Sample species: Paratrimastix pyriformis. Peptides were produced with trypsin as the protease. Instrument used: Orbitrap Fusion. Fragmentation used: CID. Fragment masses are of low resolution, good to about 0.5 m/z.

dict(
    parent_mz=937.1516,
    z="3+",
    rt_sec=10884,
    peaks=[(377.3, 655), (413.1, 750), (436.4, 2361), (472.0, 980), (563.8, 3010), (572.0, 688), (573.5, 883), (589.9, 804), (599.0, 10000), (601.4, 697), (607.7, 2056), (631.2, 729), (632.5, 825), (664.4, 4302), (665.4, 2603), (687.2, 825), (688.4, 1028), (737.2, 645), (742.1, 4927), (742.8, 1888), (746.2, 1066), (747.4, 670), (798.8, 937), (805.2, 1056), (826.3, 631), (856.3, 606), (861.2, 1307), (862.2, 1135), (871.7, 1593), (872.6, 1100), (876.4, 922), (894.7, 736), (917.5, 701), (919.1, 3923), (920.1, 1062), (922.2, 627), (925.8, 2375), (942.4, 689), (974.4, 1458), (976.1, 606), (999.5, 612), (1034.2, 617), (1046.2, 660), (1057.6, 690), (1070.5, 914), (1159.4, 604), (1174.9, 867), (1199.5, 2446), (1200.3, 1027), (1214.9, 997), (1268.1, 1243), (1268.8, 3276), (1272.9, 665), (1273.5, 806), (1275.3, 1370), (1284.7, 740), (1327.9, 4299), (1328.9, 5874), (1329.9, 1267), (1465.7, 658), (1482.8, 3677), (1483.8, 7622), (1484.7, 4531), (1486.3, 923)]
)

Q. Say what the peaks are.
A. y3 at 413.1, b6++ at 436.4, b7++ at 472.0, y5 at 631.2, b11++ at 664.4, y13++ at 742.1, y6 at 746.2, y6 isotope at 747.4, y14++ at 798.8, b14++ at 826.3, y7 at 861.2, b6 at 871.7, b6 isotope at 872.6, y8 at 974.4, y10 at 1159.4, b21++ at 1199.5, b10 at 1214.9, b22++ at 1268.1, b11 at 1327.9, y13-NH3 at 1465.7, y13 at 1482.8

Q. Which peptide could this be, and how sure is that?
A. [+229.1629]-TVQELAANSAIPIINALDDFAHPC[+57.0215] - 99%

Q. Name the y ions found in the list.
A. y3, y5, y6, y7, y8, y10, y13 and y14.

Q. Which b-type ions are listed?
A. b6, b7, b10, b11, b14, b21 and b22.